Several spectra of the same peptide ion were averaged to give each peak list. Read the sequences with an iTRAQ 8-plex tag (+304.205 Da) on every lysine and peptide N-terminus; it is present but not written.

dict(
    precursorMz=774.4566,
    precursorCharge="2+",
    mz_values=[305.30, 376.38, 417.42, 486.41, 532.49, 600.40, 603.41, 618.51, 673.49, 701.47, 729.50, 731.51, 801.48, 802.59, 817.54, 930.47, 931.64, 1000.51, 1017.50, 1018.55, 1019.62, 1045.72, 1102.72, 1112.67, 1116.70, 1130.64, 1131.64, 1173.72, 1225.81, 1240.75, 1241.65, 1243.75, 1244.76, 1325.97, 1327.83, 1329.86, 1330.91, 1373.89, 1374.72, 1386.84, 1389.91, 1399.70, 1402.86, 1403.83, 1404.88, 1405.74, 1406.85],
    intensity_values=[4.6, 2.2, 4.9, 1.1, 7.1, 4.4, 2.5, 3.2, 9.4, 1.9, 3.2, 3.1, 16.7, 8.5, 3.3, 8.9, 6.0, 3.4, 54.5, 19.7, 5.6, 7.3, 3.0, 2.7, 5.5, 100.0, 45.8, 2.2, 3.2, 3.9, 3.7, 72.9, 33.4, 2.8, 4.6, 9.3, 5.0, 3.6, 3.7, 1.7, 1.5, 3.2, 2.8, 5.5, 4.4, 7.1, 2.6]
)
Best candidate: IISEQGIASGIR, probability 0.99
PTMs: only the fixed ones; Share of listed intensity explained: 80%; Bonds covered: 8 of 11; Protein match: Alanine--tRNA ligase, chloroplastic/mitochondrial (EMB86, Q9FFC7); Location: 774-785; Order not shown by the fragments: G6-I7, S9-I11
Interpreted peaks: y_7 = 673.49 | y_8 = 801.48 | y_9 = 930.47 | y_10 = 1017.50 | y_11 = 1130.64 | b_3 = 618.51 | b_7 = 1045.72 | b_8 = 1116.70 | b_11 = 1373.89 | y_10-NH3 = 1000.51 | y_11-H2O = 1112.67 | b_3-H2O = 600.40 | b_4-H2O = 729.50 | b_10-NH3 = 1243.75 | y_8 isotope = 802.59 | y_9 isotope = 931.64 | y_10 isotope = 1018.55 | y_11 isotope = 1131.64 | b_10-NH3 isotope = 1244.76 | b_11 isotope = 1374.72

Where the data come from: The biological source of the sample is Arabidopsis thaliana. Peptides were fragmented with CID. Expect fragment mass errors of up to 0.5 m/z.